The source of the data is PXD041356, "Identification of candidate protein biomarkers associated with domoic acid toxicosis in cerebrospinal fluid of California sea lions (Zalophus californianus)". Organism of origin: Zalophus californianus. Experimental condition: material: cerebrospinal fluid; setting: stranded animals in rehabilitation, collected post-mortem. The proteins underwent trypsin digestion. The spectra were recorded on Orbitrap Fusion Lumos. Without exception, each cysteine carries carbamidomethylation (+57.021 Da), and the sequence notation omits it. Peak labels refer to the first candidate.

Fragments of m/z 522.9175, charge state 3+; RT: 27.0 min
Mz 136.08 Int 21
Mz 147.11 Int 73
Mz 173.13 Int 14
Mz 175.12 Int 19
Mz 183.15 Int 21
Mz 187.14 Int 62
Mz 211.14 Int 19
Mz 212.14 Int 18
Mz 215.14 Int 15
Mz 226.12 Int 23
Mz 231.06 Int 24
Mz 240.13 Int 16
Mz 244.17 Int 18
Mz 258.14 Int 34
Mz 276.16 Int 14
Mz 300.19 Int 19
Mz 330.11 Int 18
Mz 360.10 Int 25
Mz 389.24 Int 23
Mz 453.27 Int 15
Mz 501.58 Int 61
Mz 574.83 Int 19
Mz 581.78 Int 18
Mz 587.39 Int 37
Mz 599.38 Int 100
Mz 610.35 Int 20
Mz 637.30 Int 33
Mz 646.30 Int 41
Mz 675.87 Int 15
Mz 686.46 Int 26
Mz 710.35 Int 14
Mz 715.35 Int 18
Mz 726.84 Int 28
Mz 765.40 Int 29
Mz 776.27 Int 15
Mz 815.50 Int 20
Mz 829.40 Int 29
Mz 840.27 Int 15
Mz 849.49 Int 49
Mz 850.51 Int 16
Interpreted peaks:
- y1, 147.11
- y2, 276.16
- y3, 389.24
- y5, 599.38
- y5^2+, 300.19
- y9^2+, 581.78
- y11^2+, 710.35
- b6, 840.27
- b10^2+, 646.30
- y2-H2O, 258.14
- b2-CH4SO, 212.14
- b6-CH4SO, 776.27
- b10-H2O^2+, 637.30
- parent-CH4SO^3+, 501.58
- internal PLLE, 453.27
Best match: M(+15.99)KECCDKPLLEK
Est. probability: 99%
Also possible: none
Mods: oxidation on M1
Formula: C64H111N17O22S3
Calculated monoisotopic mass: 1565.7252 Da
Error: +3.5 ppm
Bond coverage: 7 of 11
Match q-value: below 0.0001
Protein: Albumin (ALB, A0A6J2DJK1)
Residues: 299-310
Organism: Zalophus californianus
Measured neutral mass: 1565.731 Da
Order not shown by the fragments: K2-E3, C4-D6, P8-L9